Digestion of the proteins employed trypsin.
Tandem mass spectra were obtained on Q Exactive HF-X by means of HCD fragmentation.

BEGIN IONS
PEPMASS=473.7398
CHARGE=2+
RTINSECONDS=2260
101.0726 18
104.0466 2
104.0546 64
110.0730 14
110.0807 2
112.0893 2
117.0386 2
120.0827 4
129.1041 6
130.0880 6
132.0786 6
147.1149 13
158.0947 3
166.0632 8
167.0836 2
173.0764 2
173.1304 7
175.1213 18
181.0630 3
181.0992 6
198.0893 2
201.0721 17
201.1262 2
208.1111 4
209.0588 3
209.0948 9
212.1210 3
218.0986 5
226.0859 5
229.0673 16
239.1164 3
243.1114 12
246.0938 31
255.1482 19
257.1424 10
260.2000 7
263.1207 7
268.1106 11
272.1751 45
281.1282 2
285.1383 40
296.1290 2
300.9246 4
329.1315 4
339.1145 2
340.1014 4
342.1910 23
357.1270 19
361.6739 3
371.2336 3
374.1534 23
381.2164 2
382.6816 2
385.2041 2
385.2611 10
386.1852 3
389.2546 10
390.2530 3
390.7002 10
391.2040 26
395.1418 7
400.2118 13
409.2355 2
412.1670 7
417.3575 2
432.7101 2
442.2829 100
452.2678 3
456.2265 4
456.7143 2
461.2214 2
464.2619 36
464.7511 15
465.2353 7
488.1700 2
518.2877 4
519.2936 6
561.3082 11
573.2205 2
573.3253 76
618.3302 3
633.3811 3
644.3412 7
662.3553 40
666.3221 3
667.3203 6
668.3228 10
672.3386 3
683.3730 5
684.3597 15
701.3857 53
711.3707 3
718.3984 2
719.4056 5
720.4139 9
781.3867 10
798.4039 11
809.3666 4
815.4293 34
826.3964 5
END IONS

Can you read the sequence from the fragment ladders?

The 2+ precursor ion, m/z 473.7398, has neutral mass 945.465 Da.

From a start of water plus a proton (19.018), the y ions read from the C-terminal end:
y1 175.1213: +156.1035 = R
y2 272.1751: +97.0538 = P
y3 385.2611: +113.0860 = L/I
y4 442.2829: +57.0218 = G
y5 573.3253: +131.0424 = M
y6 701.3857: +128.0604 = Q
y7 815.4293: +114.0436 = N
Difference between MH+ and the last y ion: 131.04 = M

b series, N-terminal end first, starting from the mass of a proton (1.007):
b2 246.0938: +245.0865 = perhaps M + N (order unknown)
b3 374.1534: +128.0596 = Q

The matched peptide reads MNQMGLPR and has a calculated mass of 945.452 Da. Note that the steps do not separate L from I.

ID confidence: very strong, 99%
Ions assigned:
mz,ion
175.12,y1+
272.18,y2+
385.26,y3+
442.28,y4+
573.33,y5+
701.39,y6+
815.43,y7+
246.09,b2+
374.15,b3+
158.09,y1-NH3+
255.15,y2-NH3+
684.36,y6-NH3+
798.40,y7-NH3+
229.07,b2-NH3+
357.13,b3-NH3+
488.17,b4-NH3+
218.10,a2+
243.11,int. NQ
101.07,Q immonium
104.05,M immonium
112.09,R-NH3 immonium